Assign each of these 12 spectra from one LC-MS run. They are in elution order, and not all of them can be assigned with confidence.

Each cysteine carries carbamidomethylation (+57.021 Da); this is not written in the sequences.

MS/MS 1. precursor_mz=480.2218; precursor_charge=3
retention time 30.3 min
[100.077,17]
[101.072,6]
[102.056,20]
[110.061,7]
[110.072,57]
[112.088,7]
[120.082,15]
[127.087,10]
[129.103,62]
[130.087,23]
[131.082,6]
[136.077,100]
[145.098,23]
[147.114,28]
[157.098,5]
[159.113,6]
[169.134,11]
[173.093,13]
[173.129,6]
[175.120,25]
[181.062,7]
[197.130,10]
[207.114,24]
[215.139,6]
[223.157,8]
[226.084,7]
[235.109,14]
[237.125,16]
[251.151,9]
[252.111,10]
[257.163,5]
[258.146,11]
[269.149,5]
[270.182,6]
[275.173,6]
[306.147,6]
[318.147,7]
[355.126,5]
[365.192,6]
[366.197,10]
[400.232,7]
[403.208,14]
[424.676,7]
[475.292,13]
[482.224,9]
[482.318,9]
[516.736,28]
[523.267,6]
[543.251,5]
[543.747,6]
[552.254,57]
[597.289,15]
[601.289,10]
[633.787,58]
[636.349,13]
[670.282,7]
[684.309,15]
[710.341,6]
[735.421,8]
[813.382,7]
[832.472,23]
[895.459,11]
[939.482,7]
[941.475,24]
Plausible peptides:
#1 ATYAALGGDGHNNR, carrying a sodium ion in place of a proton (+21.982 Da) at an undetermined site (strong)
Annotated peaks:
136.077: Y immonium
633.787: y12^2+
110.072: H immonium
552.254: y11^2+
516.736: y10^2+
175.120: y1
207.114: int. YA-28
145.098: a2
684.309: y13^2+
597.289: y5
235.109: int. YA
403.208: y3
173.093: b2
252.111: int. HN
424.676: y8^2+
318.147: b3-18
112.088: R-17 immonium
306.147: int. YAA
543.747: y11-17^2+
543.251: y11-18^2+

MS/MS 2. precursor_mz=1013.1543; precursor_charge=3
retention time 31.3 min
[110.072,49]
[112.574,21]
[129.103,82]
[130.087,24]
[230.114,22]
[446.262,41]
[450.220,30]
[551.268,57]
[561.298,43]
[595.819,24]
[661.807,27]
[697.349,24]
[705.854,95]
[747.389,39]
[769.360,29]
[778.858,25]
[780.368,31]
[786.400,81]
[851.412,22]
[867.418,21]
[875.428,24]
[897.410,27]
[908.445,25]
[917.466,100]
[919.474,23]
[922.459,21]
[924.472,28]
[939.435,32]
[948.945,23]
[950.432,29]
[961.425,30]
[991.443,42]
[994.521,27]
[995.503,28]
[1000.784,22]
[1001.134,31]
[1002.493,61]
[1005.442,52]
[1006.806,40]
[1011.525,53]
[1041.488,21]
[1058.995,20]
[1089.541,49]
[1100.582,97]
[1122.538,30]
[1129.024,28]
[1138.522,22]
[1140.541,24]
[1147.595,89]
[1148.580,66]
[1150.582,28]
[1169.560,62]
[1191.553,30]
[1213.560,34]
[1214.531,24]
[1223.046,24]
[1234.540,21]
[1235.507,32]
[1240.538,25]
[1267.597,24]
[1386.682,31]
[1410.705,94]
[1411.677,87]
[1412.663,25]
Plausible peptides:
#1 KSTSTSTSAATDTTNTAPSHSGPTPVTSSEK as its M+1 isotope (strong)
Annotated peaks:
705.854: y14^2+
1410.705: y14
129.103: y1-18
1002.493: y10
551.268: y5
1089.541: y11
110.072: H immonium
1006.806: precursor-18^3+
747.389: y7
780.368: b8
450.220: y4
769.360: b16-18^2+
1129.024: y23^2+
661.807: b14-18^2+
897.410: b19-17^2+
130.087: y1-17
1138.522: b12
230.114: int. SAA
851.412: b9
922.459: b10

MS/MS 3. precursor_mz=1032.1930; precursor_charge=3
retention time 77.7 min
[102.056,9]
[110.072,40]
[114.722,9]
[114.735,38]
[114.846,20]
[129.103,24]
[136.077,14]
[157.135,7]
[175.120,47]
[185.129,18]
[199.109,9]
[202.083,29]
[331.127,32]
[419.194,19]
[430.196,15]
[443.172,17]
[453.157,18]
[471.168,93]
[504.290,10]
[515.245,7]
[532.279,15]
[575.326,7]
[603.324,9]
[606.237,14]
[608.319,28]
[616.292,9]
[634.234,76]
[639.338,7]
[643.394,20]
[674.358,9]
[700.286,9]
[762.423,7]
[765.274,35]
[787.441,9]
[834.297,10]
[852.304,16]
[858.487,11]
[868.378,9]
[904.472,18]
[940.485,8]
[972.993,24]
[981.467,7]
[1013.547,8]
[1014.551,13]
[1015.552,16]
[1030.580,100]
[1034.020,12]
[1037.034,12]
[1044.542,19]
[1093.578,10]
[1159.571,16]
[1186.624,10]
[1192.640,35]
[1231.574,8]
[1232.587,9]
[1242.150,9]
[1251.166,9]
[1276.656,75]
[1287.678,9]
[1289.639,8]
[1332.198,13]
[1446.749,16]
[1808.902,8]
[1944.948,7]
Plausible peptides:
#1 NSEVYQSVIKPSSSEGLKDGESLNLQQR as its M+2 isotope (strong)
Annotated peaks:
175.120: y1
331.127: b3
202.083: b2
972.993: y18^2+
1044.542: y9
1159.571: y10
430.196: b4
136.077: Y immonium
1332.198: y24^2+
1037.034: y19^2+
858.487: y7
1093.578: y20^2+
1186.624: y22^2+
1242.150: y23-17^2+
1287.678: y11
102.056: E immonium
1944.948: y18

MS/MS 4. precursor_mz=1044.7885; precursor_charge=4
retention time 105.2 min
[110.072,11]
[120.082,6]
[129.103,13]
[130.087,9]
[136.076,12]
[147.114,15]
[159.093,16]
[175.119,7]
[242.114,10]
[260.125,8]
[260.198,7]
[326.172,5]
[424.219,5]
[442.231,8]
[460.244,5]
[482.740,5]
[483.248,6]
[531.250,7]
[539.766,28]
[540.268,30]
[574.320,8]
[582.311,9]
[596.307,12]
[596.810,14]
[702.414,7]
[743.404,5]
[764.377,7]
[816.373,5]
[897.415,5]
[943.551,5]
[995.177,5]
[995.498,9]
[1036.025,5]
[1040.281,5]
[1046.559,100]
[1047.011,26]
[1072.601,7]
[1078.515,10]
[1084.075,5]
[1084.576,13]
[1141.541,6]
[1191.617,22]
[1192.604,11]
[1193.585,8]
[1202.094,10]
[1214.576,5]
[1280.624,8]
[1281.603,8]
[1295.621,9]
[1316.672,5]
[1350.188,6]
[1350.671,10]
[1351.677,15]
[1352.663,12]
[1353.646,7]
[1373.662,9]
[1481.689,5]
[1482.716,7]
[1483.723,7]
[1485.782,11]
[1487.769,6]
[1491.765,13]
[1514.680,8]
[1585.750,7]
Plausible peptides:
#1 KGHGHVNYANIPSVMYTHPEVAWVGLNEEQLKEQGIK as its M+3 isotope (strong)
Annotated peaks:
540.268: b10^2+ M+1
539.766: b10^2+
1191.617: b11
159.093: W immonium
147.114: y1
596.810: b11^2+ M+1
1084.576: y19^2+ M+1
1491.765: y26^2+
129.103: y1-18
596.307: b11^2+
136.076: Y immonium
110.072: H immonium
1485.782: y13
1202.094: b22^2+
1078.515: b10
130.087: y1-17
1193.585: b22-17^2+
574.320: y5
531.250: b10-17^2+
260.198: y2
1072.601: y9
702.414: y6
1350.188: y23^2+
482.740: b9^2+
1084.075: y19^2+
326.172: int. PEV
743.404: y13^2+
943.551: y8

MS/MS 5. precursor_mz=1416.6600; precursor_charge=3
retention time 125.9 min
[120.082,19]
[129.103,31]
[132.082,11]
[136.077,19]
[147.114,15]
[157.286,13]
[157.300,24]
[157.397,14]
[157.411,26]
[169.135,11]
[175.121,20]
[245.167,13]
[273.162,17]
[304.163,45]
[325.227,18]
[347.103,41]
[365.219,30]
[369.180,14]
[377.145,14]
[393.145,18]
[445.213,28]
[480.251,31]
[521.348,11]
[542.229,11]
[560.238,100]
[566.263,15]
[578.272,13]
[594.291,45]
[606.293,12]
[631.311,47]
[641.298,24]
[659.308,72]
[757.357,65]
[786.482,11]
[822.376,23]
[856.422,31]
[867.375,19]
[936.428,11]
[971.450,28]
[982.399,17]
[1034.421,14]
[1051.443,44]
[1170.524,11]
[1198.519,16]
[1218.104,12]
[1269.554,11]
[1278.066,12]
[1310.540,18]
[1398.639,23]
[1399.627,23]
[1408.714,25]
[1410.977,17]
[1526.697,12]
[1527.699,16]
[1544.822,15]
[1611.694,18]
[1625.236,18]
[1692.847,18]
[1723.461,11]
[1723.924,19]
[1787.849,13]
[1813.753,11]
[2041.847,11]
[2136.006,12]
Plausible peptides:
#1 DACITNPVKPVPDAVDGVNDKLDSDSTLNVDDWDFDER as its M+1 isotope (moderate)
#2 DACITNPVKPVPDAVDGVN[Deamidated]DKLDSDSTLNVDDWDFDER (very weak)
#3 DACITN[Deamidated]PVKPVPDAVDGVNDKLDSDSTLNVDDWDFDER (very weak)
Annotated peaks (first sequence):
304.163: y2
347.103: b3
480.251: int. PVPDA
175.121: y1
867.375: y6
120.082: F immonium
1310.540: y10
1611.694: y13
1692.847: b16
325.227: int. PVK
982.399: y7
566.263: y4
1526.697: y27^2+
1278.066: y22^2+
2041.847: y17
1269.554: y22-17^2+
521.348: int. PVKPV
1813.753: y15

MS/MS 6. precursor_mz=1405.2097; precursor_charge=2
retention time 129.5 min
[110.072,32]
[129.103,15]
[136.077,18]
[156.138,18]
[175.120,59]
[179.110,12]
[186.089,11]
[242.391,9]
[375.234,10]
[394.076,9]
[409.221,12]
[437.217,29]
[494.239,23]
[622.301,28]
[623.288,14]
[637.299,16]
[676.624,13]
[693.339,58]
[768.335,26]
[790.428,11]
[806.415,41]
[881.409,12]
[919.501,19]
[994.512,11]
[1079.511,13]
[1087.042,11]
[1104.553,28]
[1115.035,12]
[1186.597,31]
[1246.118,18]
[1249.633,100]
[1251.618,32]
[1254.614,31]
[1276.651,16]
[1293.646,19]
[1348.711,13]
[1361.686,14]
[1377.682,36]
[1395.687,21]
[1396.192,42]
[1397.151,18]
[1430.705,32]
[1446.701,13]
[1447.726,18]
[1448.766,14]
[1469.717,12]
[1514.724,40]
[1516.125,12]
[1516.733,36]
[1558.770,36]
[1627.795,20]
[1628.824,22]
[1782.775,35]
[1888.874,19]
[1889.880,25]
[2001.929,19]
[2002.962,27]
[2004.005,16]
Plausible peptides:
#1 LADHGQAILCTIHQPSALIMAEFDR as its M+2 isotope (very strong)
Annotated peaks:
1249.633: y11
175.120: y1
693.339: b7
1396.192: precursor-17^2+ M+1
806.415: b8
1514.724: y13
1377.682: y12
1558.770: b14
110.072: H immonium
1430.705: b13
1254.614: y22^2+
437.217: b4
622.301: b6
768.335: y6
1889.880: y16 M+1
494.239: b5
1395.687: precursor-17^2+
1627.795: y14
1888.874: y16
919.501: b9
1293.646: b12
1246.118: y22-17^2+
637.299: y5
1276.651: b12-17
1079.511: b10
409.221: a4
881.409: y7
994.512: y8

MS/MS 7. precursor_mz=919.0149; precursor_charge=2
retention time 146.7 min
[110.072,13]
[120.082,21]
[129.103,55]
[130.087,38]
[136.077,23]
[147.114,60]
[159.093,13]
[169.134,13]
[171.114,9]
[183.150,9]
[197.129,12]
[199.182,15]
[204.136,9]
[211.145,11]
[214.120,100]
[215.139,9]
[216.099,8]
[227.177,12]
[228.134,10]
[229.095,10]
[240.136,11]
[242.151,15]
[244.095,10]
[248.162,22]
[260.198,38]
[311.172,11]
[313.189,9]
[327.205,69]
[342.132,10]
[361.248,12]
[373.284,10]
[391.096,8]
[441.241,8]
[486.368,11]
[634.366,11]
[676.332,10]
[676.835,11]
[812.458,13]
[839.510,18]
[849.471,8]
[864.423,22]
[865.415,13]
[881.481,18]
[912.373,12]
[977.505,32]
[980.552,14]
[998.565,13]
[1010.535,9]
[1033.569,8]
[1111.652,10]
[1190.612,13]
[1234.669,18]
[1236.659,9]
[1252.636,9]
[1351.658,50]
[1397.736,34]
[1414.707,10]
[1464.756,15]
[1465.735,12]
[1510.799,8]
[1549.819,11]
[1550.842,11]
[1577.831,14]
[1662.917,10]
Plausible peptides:
#1 VNLIYGNLTPEDILLK with a sodium ion in place of a proton (+21.982 Da) (unlocalised) (strong)
Annotated peaks:
214.120: b2
327.205: b3
147.114: y1
129.103: y1-18
1351.658: b12
260.198: y2
130.087: y1-17
1397.736: y12
136.077: Y immonium
1234.669: y11
199.182: int. LI-28
1464.756: b13
1577.831: b14
812.458: y14^2+
197.129: int. LT-18
227.177: int. LI
486.368: y4
228.134: int. NL
373.284: y3
215.139: int. LT
849.471: y7

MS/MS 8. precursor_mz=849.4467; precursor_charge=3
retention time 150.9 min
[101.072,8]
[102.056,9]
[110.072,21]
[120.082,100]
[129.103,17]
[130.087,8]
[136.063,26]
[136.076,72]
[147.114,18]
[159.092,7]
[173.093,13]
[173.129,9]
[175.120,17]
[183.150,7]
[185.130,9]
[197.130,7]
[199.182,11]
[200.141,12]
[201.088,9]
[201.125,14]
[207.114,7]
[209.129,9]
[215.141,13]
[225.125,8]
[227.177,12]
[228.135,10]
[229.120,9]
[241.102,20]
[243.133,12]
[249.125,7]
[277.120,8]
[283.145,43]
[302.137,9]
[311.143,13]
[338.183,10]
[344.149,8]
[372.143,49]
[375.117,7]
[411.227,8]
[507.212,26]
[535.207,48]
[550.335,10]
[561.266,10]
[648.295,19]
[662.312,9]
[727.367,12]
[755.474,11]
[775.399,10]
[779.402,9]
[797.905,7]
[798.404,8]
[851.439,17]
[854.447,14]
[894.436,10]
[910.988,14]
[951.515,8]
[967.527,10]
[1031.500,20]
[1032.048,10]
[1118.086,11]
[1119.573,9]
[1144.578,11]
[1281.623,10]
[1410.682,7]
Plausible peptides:
#1 FYTAELILALEHLHDNDIVYR as its M+1 isotope (very strong)
Annotated peaks:
120.082: F immonium
136.076: Y immonium
283.145: a2
110.072: H immonium
1031.500: y8
175.120: y1
854.447: y14^2+
201.125: int. DI-28
910.988: y15^2+
311.143: b2
215.141: int. EL-28
173.093: int. TA
227.177: int. LI
243.133: int. EL
199.182: int. LI-28
1118.086: y19^2+
1144.578: y9
1281.623: y10
550.335: y4
338.183: y2
894.436: y7
967.527: y16^2+
1032.048: y17^2+
102.056: E immonium
185.130: int. LA
779.402: y6
302.137: int. TAE
201.088: int. AE
229.120: int. DI
951.515: b8
225.125: int. EL-18
798.404: y13^2+ M+1
797.905: y13^2+
1410.682: y11

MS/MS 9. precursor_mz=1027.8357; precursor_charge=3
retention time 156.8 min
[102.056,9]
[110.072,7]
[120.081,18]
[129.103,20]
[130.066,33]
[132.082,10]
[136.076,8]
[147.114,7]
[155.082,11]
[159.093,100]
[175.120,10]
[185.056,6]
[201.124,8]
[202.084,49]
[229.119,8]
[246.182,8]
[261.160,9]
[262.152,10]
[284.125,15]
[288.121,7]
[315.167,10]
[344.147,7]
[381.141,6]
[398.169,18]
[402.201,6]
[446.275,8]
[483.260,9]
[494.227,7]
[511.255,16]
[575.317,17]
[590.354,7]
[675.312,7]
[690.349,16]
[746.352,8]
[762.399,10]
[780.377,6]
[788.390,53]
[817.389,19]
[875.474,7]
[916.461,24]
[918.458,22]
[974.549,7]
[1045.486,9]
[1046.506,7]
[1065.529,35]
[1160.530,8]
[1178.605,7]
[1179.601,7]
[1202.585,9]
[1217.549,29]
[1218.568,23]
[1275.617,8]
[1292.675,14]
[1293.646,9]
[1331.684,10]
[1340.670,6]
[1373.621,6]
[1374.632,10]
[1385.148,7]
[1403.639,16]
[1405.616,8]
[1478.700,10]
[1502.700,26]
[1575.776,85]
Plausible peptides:
#1 SNLSEFTGDSHFQWIIEDVLGDKSEVK as its M+1 isotope (weak)
#2 SNLSEFTGDSHFQ[Deamidated]WIIEDVLGDKSEVK (very weak)
Annotated peaks (first sequence):
159.093: W immonium
202.084: b2
1065.529: y18^2+
129.103: y1-18
120.081: F immonium
1331.684: y12
315.167: b3
762.399: y7
102.056: E immonium
1275.617: y22^2+
246.182: y2
147.114: y1
875.474: y8
590.354: y5
974.549: y9
344.147: int. EDV
110.072: H immonium
185.056: b2-17
402.201: b4

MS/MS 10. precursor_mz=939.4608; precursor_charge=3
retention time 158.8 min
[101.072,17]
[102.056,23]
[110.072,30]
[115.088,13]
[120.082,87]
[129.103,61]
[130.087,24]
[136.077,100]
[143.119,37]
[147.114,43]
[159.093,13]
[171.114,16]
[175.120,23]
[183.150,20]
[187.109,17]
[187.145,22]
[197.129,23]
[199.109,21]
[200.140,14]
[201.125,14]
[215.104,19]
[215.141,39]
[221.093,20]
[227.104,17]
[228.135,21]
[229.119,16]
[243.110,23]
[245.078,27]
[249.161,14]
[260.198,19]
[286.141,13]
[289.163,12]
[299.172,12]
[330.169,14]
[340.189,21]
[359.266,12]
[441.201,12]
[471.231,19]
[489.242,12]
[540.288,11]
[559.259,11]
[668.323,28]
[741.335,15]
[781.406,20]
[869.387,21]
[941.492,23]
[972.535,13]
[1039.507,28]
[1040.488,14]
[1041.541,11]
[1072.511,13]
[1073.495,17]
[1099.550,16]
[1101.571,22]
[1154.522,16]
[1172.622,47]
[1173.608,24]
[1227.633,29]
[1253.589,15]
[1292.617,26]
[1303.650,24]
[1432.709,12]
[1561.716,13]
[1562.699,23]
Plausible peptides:
#1 LTIDEVAQEFNTSIVDGLGAHDAENR as its M+2 isotope (strong)
Annotated peaks:
120.082: F immonium
215.141: b2
110.072: H immonium
1039.507: y10
175.120: y1
197.129: b2-18
102.056: E immonium
187.145: a2
228.135: int. GLG
869.387: y8
471.231: y4-18
101.072: Q immonium
1154.522: y11
741.335: y6
1253.589: y12
330.169: int. TID
286.141: int. DGL
1072.511: y20^2+
489.242: y4
289.163: y2
299.172: int. VAQ

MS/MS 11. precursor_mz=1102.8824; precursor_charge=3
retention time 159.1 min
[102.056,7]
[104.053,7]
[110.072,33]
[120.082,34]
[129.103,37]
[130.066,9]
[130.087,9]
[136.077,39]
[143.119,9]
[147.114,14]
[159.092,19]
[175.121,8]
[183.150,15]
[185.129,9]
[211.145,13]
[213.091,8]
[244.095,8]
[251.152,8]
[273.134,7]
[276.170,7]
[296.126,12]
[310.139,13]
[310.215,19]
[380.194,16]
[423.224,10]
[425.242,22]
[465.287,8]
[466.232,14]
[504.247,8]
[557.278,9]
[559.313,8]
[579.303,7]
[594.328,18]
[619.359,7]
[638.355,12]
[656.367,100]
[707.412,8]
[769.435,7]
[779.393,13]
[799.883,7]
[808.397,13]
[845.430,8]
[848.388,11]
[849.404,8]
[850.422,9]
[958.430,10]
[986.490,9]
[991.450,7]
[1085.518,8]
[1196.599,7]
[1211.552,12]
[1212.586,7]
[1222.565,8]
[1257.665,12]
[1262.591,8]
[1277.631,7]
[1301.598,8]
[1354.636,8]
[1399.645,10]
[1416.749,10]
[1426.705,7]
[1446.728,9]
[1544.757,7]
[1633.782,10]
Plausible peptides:
#1 ITIHEIMEDEWFKQDMPDYLLPPDLSK as its M+3 isotope (strong)
Annotated peaks:
656.367: y6
136.077: Y immonium
129.103: y1-18
120.082: F immonium
110.072: H immonium
310.215: b3-18
159.092: W immonium
594.328: b5
380.194: int. IHE
183.150: int. LP-28
147.114: y1
211.145: int. LP
310.139: int. PPD
1257.665: y11
638.355: y6-18
1211.552: b10
423.224: int. LPPD
958.430: b15^2+
130.087: y1-17
465.287: b4
707.412: b6
244.095: int. QD
251.152: int. IH
559.313: y5
104.053: M immonium
276.170: int. FK
769.435: y7
102.056: E immonium

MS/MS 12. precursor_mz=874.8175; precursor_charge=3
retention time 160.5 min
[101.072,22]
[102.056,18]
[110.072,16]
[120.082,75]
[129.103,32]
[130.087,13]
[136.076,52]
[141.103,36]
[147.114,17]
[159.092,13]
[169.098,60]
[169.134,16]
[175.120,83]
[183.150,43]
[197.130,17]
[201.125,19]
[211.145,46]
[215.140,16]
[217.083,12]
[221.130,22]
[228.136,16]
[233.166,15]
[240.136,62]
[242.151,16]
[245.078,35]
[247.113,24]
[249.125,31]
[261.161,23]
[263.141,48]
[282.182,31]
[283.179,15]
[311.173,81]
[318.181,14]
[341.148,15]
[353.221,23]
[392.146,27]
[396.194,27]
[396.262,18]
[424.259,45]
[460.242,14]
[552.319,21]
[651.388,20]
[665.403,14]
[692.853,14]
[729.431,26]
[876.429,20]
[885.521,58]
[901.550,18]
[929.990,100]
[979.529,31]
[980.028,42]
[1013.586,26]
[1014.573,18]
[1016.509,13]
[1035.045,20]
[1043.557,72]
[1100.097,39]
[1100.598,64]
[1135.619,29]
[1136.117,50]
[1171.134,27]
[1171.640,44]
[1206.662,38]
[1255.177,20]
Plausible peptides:
#1 IPAAAIQVPIGAEENLQGVVNIIDR and a sodium ion in place of a proton (+21.982 Da), position not fixed by the fragments (strong)
Annotated peaks:
929.990: y17^2+
175.120: y1
311.173: int. PAAA
1043.557: y19^2+
1100.598: y20^2+ M+1
240.136: int. PAA
885.521: y8
1136.117: y21^2+ M+1
211.145: b2
424.259: b5
1171.640: y22^2+ M+1
183.150: a2
980.028: y18^2+ M+1
1100.097: y20^2+
1206.662: y23^2+
282.182: b3
979.529: y18^2+
1135.619: y21^2+
1171.134: y22^2+
1013.586: y9
729.431: y6
353.221: b4
101.072: Q immonium
552.319: int. PAAAIQ
1035.045: y19-17^2+
1255.177: y24^2+
396.262: a5
102.056: E immonium
242.151: int. IGA
665.403: b7

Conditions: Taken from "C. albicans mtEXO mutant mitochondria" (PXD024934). Species sampled: Candida albicans. The sample: material: isolated mitochondria; extract: FASP trypsin digest. Cleavage enzyme: trypsin. The measurements used LTQ Orbitrap Elite as the mass spectrometer and HCD for fragmentation.